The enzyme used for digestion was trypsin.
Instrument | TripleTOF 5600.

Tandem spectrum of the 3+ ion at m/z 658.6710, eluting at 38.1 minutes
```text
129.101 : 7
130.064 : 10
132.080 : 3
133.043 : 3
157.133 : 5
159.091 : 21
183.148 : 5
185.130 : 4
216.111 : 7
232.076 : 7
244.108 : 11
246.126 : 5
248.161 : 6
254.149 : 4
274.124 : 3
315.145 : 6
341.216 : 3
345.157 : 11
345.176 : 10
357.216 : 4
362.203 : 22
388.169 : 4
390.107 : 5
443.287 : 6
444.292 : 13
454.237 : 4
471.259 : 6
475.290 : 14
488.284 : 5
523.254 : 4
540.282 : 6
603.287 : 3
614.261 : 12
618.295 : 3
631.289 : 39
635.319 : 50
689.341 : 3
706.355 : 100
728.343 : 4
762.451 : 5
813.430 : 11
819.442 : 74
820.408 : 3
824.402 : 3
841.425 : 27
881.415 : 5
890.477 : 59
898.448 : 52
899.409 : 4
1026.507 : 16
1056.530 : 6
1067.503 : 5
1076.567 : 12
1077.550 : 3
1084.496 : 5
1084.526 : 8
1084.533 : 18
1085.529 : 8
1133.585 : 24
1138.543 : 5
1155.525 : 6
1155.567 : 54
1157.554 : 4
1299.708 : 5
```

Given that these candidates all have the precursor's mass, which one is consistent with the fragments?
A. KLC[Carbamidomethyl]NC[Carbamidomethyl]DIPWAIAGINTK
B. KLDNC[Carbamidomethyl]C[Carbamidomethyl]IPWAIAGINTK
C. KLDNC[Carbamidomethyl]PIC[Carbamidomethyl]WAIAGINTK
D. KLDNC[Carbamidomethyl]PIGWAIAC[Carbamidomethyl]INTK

Answer D: KLDNC[Carbamidomethyl]PIGWAIAC[Carbamidomethyl]INTK. Series b and y, matched ions: 3 for A, 6 for B, 9 for C and 17 for D.

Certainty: 0.99
Assigned peaks: 248.161 is y2; 362.203 is y3; 475.290 is y4; 635.319 is y5; 706.355 is y6; 819.442 is y7; 890.477 is y8; 1076.567 is y9; 1133.585 is y10; 357.216 is b3; 471.259 is b4; 631.289 is b5; 728.343 is b6; 841.425 is b7; 898.448 is b8; 1084.526 is b9; 1155.567 is b10; 345.176 is y3-NH3; 618.295 is y5-NH3; 454.237 is b4-NH3; 614.261 is b5-NH3; 824.402 is b7-NH3; 881.415 is b8-NH3; 1067.503 is b9-NH3; 1138.543 is b10-NH3; 813.430 is a7; 1056.530 is a9; 157.133 is int AI-CO; 185.130 is int AI; 232.076 is int AC[Carbamidomethyl]; 244.108 is int GW; 246.126 is int C[Carbamidomethyl]I-CO; 274.124 is int C[Carbamidomethyl]I; 315.145 is int GWA; 345.157 is int IAC[Carbamidomethyl]; 388.169 is int C[Carbamidomethyl]IN; 390.107 is int DNC[Carbamidomethyl]; 133.043 is imm C(cam); 159.091 is imm W; 1085.529 is b9 M+1